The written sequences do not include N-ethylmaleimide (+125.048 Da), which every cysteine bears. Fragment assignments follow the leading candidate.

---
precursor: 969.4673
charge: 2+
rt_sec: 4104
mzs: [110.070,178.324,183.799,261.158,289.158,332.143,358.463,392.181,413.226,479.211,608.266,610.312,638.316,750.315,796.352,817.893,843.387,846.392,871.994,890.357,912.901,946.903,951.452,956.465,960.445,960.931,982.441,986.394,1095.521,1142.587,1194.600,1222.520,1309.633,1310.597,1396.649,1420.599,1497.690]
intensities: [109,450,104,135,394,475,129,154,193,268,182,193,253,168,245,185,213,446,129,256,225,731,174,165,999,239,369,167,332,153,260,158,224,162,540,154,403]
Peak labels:
y2 +NR 289.158
y7 796.352
y9 +SV 982.441
y10 +L 1095.521
y11 +V 1194.600
y12 +D 1309.633
y13 +S 1396.649
y14 +T 1497.690
y15++ +H 817.893
y16++ +G 846.392
b8 843.387
b9 +L 956.465
b11 +SV 1142.587
prec-H2O++ 960.445
prec-NH3++ 960.931
immonium H 110.070
Likeliest peptide: FVGHTSDVLSVSFSADNR, high, 99%
Elemental formula: C84H128N24O29; Calculated monoisotopic mass: 1936.9279 Da; Share of listed intensity explained: 52%; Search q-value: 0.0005; Order not fixed by the main ion series: F1-V2, S10-V11, S12-D16, N17-R18

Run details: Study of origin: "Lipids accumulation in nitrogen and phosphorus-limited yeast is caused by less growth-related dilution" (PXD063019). The study covers Yarrowia lipolytica and Rhodotorula toruloides. Sample conditions: strain: IFO0880; material: cells; method: label-free data-dependent acquisition, Orbitrap Fusion Lumos. The protein sample was treated with trypsin for digestion. Tandem mass spectra were obtained by HCD.